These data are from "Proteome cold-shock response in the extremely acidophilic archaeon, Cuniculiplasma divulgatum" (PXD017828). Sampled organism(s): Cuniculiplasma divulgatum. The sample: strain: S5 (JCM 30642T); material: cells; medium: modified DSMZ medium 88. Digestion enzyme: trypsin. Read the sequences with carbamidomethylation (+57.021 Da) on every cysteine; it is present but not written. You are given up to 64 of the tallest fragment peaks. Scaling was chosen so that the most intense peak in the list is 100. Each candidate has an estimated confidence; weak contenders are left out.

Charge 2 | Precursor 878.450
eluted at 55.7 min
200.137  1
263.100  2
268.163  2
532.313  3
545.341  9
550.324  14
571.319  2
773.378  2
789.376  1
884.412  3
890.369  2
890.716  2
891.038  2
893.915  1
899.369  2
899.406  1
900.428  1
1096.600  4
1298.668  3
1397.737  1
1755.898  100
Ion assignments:
* 200.137 = a(2)
* 571.319 = y(5)
* 773.378 = y(7)
* 1096.600 = y(10)
* 1298.668 = y(12)
* 1397.737 = y(13)
* 1755.898 = precursor
Shortlist:
1. QVMVSDPIISDEPVAR (confidence 90%)
Mods: none; Elemental formula: C75H126N20O26S; Calculated mass: 1754.8873 Da; Backbone bonds with an ion: 5 of 15; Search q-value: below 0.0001; Protein's organism: Cuniculiplasma divulgatum; Measured neutral mass: 1754.885 Da; Residues the ladder does not order: Q1-M3, S5-D6, P7-I9, S10-D11, E12-R16